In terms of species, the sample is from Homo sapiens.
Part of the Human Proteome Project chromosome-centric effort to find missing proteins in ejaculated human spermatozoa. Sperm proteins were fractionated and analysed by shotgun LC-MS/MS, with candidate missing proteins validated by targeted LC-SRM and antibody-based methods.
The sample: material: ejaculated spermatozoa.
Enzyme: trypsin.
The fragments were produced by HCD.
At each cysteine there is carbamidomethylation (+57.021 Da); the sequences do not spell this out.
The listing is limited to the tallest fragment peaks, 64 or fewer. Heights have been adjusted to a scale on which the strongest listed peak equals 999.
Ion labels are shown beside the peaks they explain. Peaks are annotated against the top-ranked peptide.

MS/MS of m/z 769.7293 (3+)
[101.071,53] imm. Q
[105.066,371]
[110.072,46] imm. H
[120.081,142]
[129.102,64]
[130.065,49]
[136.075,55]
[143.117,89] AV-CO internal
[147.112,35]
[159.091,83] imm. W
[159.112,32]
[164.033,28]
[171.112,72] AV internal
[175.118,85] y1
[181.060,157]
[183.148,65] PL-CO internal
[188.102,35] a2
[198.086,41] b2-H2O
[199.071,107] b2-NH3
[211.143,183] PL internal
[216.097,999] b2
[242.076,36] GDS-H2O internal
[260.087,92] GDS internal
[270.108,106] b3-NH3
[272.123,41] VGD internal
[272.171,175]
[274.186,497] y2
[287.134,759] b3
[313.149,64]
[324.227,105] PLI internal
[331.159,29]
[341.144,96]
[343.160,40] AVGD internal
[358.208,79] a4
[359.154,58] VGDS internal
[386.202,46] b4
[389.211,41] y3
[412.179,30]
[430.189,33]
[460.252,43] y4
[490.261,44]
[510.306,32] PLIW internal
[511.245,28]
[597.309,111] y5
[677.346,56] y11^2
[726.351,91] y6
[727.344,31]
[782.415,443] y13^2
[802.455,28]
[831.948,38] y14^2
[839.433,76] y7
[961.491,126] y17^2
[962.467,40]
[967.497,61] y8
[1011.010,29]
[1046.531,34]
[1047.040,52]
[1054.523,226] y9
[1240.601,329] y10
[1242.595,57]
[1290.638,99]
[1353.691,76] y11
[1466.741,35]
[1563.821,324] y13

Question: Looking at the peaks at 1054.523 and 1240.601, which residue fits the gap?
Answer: The distance between the peaks is 186.078, which fits the residue mass of tryptophan (W), 186.079.

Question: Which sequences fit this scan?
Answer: SQAVGDSVPLIWSQLEHADVR 99%